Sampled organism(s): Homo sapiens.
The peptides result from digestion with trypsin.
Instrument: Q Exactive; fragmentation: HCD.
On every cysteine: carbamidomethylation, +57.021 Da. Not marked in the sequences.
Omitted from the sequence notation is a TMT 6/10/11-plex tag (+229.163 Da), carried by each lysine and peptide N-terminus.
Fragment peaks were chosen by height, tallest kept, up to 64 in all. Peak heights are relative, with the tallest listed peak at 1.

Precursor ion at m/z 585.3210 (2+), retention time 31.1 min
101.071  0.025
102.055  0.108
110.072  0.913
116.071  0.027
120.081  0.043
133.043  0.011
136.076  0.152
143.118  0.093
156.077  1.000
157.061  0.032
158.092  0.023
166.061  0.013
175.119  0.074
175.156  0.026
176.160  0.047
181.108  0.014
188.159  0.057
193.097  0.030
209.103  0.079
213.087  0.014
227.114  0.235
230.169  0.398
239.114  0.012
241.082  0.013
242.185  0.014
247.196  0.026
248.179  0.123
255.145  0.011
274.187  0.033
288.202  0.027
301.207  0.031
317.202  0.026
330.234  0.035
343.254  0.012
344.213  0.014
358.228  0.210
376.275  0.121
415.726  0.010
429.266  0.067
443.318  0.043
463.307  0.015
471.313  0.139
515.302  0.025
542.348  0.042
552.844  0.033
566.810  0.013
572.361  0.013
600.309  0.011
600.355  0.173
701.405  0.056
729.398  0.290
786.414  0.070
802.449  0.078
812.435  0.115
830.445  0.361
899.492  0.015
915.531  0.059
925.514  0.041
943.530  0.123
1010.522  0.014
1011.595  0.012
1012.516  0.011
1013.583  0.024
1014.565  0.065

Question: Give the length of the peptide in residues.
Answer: Number of residues: 8.

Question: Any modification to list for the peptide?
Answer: No, none to report.

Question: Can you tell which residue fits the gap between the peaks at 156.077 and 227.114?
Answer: Gap: 71.037 | Match: alanine (A) | Residue mass: 71.037

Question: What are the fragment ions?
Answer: 156.077 y1, 227.114 y2, 358.228 b1, 471.313 b2, 600.355 b3, 729.398 b4, 830.445 b5, 943.530 b6, 1014.565 b7, 209.103 y2-H2O, 812.435 b5-H2O, 925.514 b6-H2O, 330.234 a1, 443.318 a2, 572.361 a3, 701.405 a4, 802.449 a5, 915.531 a6, 101.071 imm Q, 102.055 imm E, 110.072 imm H, 230.169 whole tag

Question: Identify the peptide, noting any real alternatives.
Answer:
1) QIEETLAH (very high)

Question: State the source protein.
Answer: Hexokinase-1 (HK1, P19367), residues 469 to 476.

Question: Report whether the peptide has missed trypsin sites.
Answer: The peptide contains none.

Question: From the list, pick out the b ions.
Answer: b1, b2, b3, b4, b5, b6 and b7.